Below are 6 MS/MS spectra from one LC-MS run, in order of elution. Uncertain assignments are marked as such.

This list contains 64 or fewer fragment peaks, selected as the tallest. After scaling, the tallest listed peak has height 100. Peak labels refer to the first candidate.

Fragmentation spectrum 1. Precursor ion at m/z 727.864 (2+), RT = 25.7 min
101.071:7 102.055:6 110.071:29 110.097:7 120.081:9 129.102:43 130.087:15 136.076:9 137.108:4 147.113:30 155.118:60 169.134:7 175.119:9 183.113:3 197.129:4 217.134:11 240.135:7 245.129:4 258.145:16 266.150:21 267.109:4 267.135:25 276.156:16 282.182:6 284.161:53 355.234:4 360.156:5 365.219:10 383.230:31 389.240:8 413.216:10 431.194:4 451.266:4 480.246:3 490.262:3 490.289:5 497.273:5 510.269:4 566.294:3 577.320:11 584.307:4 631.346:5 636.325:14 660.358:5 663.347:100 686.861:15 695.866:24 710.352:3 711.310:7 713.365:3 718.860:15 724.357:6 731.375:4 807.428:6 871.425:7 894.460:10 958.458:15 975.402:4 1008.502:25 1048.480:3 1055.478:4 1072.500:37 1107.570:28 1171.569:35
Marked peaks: y1 (147.113); y2 (276.156); y3 (389.240); y4 (490.289); y5 (577.320); y6 (724.357); y7 (871.425); y8 (958.458); y9 (1072.500); y10 (1171.569); b2 (284.161); b3 (383.230); b4 (497.273); b5 (584.307); b6 (731.375); y1-18 (129.102); y1-17 (130.087); y2-18 (258.145); y6-64 (660.358); y7-64 (807.428); y8-64 (894.460); y9-64 (1008.502); y9-17 (1055.478); y10-64 (1107.570); b2-18 (266.150); b2-17 (267.135); b3-18 (365.219); b4-17 (480.246); b5-18 (566.294); b6-18 (713.365); b7-17(2+) (431.194); b9-18 (1048.480); a3 (355.234); prec-64(2+) (695.866); prec-18(2+) (718.860); imm(E) (102.055); imm(F) (120.081)
Proposed peptide: [Delta:H(2)C(2)]-EKVNSFM[Oxidation]STLEK, probability 0.90
Calculated monoisotopic mass: 1453.7123 Da
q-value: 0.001
Organism: Mus musculus
Measured neutral mass: 1453.713 Da
Residues whose order the peaks leave open: E1-K2

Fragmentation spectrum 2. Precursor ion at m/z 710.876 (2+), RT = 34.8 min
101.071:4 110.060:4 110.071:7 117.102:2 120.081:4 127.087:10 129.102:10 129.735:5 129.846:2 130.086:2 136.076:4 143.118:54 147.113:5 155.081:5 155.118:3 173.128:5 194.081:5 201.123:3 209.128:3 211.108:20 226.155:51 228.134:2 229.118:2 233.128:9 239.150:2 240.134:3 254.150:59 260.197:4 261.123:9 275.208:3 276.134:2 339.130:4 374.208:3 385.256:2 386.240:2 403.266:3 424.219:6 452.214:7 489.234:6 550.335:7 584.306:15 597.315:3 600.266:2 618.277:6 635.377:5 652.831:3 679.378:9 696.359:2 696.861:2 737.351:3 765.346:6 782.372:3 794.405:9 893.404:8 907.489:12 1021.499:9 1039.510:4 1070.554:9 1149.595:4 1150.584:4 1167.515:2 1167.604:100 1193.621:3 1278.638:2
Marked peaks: y1 (147.113); y2 (275.208); y3 (403.266); y4 (550.335); y5 (679.378); y6 (794.405); y7 (907.489); y8 (1070.554); y9 (1167.604); y9(2+) (584.306); b2 (254.150); y1-18 (129.102); y1-17 (130.086); y3-18 (385.256); y3-17 (386.240); y9-18 (1149.595); y9-17 (1150.584); y10-17 (1278.638); a2 (226.155); internal-LD-28 (201.123); internal-LD (229.118); internal-PY-28 (233.128); internal-PY (261.123); internal-FQ (276.134); internal-PYL (374.208); internal-PYLD (489.234); internal-PYLDE (618.277); internal-PYLDEF (765.346); imm(Q) (101.071); imm(F) (120.081); imm(Y) (136.076)
Proposed peptide: [Delta:H(2)C(2)]-VQPYLDEFQKK, probability 0.85
Calculated monoisotopic mass: 1419.7398 Da
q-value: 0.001
Measured neutral mass: 1419.737 Da
Residues whose order the peaks leave open: V1-Q2

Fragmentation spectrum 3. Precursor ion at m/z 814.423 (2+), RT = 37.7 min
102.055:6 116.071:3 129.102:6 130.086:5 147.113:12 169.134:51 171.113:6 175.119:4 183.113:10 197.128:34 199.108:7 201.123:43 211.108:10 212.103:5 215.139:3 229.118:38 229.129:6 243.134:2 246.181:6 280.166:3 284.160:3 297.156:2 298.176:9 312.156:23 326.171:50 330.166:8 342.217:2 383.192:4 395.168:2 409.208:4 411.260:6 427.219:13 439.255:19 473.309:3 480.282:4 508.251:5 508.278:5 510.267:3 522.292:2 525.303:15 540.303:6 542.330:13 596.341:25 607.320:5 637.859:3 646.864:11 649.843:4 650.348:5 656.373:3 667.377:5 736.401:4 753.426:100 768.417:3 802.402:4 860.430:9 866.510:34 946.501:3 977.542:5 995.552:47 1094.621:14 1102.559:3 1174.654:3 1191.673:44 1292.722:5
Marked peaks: y1 (147.113); y2 (246.181); y4 (473.309); y7 (860.430); y9 (1102.559); y11(2+) (649.843); b2 (229.118); b3 (330.166); b4 (427.219); b7 (768.417); y1-18 (129.102); y1-17 (130.086); b2-18 (211.108); b3-18 (312.156); b4-18 (409.208); b5-18 (508.278); a1 (102.055); a2 (201.123); internal-VTP-18 (280.166); internal-VTP (298.176); internal-PVE (326.171); internal-PVEL (439.255); y11(2+) iso1 (650.348)
Proposed peptide: EVTPVELP[Oxidation]NC[Carbamidomethyl]NLVK, probability 0.75
Measured neutral mass: 1626.831 Da

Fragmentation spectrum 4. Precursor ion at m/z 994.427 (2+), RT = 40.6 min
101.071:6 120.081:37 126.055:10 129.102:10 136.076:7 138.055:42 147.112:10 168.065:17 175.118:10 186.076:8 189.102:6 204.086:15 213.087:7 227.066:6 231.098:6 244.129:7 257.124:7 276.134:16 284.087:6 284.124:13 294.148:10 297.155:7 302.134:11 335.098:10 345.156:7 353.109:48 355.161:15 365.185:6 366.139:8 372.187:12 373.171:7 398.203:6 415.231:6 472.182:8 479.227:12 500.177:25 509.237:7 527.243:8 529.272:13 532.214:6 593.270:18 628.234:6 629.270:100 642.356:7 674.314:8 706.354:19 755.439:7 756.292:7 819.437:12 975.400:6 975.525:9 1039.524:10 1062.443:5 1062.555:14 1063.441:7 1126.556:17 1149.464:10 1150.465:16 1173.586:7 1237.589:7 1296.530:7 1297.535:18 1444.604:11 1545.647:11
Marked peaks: y1 (147.112); y4 (372.187); y5 (532.214); y6 (629.270); y9 (975.400); y11 (1149.464); y12 (1296.530); b2 (231.098); b3 (302.134); b4 (373.171); y1-18 (129.102); b2-18 (213.087); b3-18 (284.124); b4-18 (355.161); b6-18 (527.243); b7-18 (674.314); internal-TAA (244.129); imm(F) (120.081)
Proposed peptide: ETAAATFFSSSC[Carbamidomethyl]VPC[Carbamidomethyl]AD[Dehydrated]GK, probability 0.85
Elemental formula: C84H126N22O30S2
Calculated monoisotopic mass: 1986.8452 Da
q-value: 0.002
Organism: Mus musculus
Measured neutral mass: 1986.839 Da
Residues whose order the peaks leave open: E1-T2, A5-F7, S11-V13, A16-G18

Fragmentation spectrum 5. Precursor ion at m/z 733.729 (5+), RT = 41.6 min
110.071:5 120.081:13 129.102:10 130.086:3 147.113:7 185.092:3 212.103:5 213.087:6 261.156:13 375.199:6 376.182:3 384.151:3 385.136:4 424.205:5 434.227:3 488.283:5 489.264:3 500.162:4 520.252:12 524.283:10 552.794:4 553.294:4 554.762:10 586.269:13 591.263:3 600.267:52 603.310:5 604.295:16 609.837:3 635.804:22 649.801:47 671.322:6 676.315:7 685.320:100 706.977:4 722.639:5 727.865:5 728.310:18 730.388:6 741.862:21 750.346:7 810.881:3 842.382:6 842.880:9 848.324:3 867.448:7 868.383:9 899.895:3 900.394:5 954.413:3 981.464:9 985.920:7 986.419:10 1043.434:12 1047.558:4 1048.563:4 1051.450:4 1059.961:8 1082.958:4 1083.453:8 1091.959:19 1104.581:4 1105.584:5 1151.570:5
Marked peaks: y1 (147.113); y2 (261.156); y3 (375.199); y4 (488.283); y5 (603.310); y6 (750.346); y14(2+) (842.382); y15(2+) (899.895); y17(2+) (985.920); y18(2+) (1043.434); y19(2+) (1091.959); y19(3+) (728.310); b6 (730.388); b7 (867.448); b7(2+) (434.227); b9(2+) (520.252); b10(2+) (600.267); b11(2+) (649.801); b12(2+) (685.320); b13(2+) (741.862); y1-18 (129.102); y1-17 (130.086); y19-64(2+) (1059.961); y19-18(2+) (1082.958); y19-17(2+) (1083.453); b10-18(2+) (591.263); b12-18(2+) (676.315); internal-PS (185.092); internal-PN[Deamidated] (213.087); internal-PN[Deamidated]GD (385.136); internal-PN[Deamidated]GDD (500.162); imm(H) (110.071); imm(F) (120.081); y14(2+) iso1 (842.880); y15(2+) iso1 (900.394); y17(2+) iso1 (986.419)
Proposed peptide: ERFPSLHGDC[Carbamidomethyl]VALPN[Deamidated]GDDGEC[Carbamidomethyl]RGNLFM[Oxidation]DINNK, probability 0.95
Elemental formula: C152H234N46O54S3
Calculated monoisotopic mass: 3663.6141 Da
Organism: Mus musculus
Measured neutral mass: 3663.609 Da
Residues whose order the peaks leave open: E1-L6, G8-D9, G16-D17, G19-F26

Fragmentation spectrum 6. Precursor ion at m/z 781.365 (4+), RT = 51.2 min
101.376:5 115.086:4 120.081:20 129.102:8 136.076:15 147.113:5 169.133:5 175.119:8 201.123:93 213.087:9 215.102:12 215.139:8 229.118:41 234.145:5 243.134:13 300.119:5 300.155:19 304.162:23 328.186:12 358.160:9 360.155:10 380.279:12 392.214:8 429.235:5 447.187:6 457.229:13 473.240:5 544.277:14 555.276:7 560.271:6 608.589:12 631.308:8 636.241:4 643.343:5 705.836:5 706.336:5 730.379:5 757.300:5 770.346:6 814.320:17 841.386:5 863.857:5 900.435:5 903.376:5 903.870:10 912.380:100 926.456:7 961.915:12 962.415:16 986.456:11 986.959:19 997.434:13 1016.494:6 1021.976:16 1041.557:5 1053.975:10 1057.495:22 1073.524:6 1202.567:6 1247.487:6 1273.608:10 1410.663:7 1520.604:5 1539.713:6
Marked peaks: y1 (175.119); y2 (304.162); y5 (636.241); y10 (1247.487); y12(2+) (757.300); y14(2+) (814.320); y15(2+) (863.857); y16(2+) (912.380); y16(3+) (608.589); y17(2+) (961.915); y18(2+) (997.434); y19(2+) (1053.975); b2 (215.102); b3 (328.186); b4 (457.229); b9 (1016.494); y16-18(2+) (903.376); y16-17(2+) (903.870); a4 (429.235); internal-SPD (300.119); internal-DLE (358.160); internal-PDF (360.155); internal-SPDF (447.187); internal-PDFL (473.240); internal-PDFLA (544.277); internal-PDFLAV (643.343); imm(F) (120.081); y17(2+) iso1 (962.415)
Proposed peptide: VDLEISPDFLAVPVGGHENSHC[Carbamidomethyl]IC[Carbamidomethyl]GN[Deamidated]ER, probability 0.98
Elemental formula: C132H204N38O46S2
Calculated monoisotopic mass: 3121.4233 Da
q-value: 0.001
Organism: Mus musculus
Measured neutral mass: 3121.431 Da
Residues whose order the peaks leave open: V1-D2, I5-F9, H17-E18, N19-I23, C24-N26

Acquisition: Species of origin: Mus musculus. Conditions of this sample: material: blood plasma. The proteins were cleaved with trypsin. The method of fragmentation was HCD.